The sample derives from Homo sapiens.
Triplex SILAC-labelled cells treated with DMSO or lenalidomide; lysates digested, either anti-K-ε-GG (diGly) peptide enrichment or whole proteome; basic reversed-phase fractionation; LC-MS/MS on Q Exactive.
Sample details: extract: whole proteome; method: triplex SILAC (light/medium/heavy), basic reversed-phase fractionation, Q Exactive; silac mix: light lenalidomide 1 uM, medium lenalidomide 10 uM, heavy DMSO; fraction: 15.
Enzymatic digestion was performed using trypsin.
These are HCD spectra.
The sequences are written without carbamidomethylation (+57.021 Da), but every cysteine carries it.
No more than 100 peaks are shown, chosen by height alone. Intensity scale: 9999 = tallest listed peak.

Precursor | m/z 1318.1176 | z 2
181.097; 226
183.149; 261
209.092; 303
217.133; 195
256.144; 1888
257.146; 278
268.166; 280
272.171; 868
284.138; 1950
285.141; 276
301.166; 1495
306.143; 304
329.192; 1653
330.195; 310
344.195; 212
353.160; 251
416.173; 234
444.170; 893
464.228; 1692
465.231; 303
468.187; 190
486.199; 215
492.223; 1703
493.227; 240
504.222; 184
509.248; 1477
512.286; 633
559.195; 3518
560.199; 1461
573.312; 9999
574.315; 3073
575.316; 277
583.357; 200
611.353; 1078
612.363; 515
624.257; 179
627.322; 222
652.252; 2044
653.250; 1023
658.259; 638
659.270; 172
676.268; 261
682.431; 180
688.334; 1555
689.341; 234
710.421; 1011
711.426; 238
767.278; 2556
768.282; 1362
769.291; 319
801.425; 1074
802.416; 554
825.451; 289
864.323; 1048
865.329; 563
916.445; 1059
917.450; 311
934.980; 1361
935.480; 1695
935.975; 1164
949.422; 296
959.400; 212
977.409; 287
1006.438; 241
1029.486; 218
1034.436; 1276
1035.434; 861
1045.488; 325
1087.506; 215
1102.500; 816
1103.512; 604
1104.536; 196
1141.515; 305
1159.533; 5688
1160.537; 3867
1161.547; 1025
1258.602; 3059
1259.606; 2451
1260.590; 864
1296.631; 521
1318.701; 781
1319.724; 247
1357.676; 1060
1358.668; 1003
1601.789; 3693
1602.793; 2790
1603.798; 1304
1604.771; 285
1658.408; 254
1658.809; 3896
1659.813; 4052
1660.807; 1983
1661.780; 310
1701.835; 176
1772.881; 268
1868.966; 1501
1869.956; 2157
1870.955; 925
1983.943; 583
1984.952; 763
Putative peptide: [Gln->pyro-Glu]-QPPWCDPLGPFVVGGEDLDPFGPR - 99%
Modified residues: cyclisation to pyroglutamate on the N-terminus
Formula: C122H171N29O35S
Measured neutral mass: 2634.221 Da
Order not fixed by the main ion series: Q1-P2, P10-F11, P20-F21, P23-R24
Marked peaks: 181.097: a2, 209.092: b2, 256.144: int(PW-CO), 257.146: int(PW-CO) iso1, 268.166: int(PLG), 272.171: y2, 284.138: int(PW), 285.141: int(PW) iso1, 306.143: b3, 329.192: y3, 330.195: y3 iso1, 344.195: int(PFV), 444.170: int(PWC), 464.228: a4, 465.231: a4 iso1, 486.199: int(CDPL), 492.223: b4, 493.227: b4 iso1, 512.286: int(PLGPF), 559.195: int(PWCD), 560.199: int(PWCD) iso1, 573.312: y5, 574.315: y5 iso1, 575.316: y5 iso2, 611.353: int(PLGPFV), 624.257: a5, 652.252: b5, 653.250: b5 iso1, 688.334: y6, 689.341: y6 iso1, 767.278: b6, 768.282: b6 iso1, 769.291: b6 iso2, 801.425: y7, 864.323: b7, 865.329: b7 iso1, 916.445: y8, 917.450: y8 iso1, 934.980: y18++, 935.480: y18++ iso1, 935.975: y18++ iso2, 949.422: a8, 959.400: b8-H2O, 977.409: b8, 1006.438: a9, 1034.436: b9, 1035.434: b9 iso1, 1045.488: y9, 1102.500: y10, 1103.512: y10 iso1, 1141.515: y11-H2O, 1159.533: y11, 1160.537: y11 iso1, 1161.547: y11 iso2, 1258.602: y12, 1259.606: y12 iso1, 1357.676: y13, 1601.789: y15, 1602.793: y15 iso1, 1603.798: y15 iso2, 1658.809: y16, 1659.813: y16 iso1, 1660.807: y16 iso2, 1868.966: y18, 1869.956: y18 iso1, 1870.955: y18 iso2